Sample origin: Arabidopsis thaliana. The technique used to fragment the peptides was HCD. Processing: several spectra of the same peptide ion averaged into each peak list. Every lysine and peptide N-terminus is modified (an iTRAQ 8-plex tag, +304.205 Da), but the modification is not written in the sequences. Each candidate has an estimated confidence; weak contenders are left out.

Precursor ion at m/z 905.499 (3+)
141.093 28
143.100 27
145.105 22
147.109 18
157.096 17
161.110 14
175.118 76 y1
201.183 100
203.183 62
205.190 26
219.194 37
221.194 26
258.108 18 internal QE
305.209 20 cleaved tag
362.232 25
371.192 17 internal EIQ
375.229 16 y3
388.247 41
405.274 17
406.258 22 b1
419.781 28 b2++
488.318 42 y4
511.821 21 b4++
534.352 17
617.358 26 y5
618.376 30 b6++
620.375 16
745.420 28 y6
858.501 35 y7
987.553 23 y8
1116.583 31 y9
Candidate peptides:
1. TKPSVNFTDEEIQELTVR: very strong, 99%
Modified residues: only the fixed ones; Matched intensity: 47%; Bonds covered: 12 of 17; Species: Arabidopsis thaliana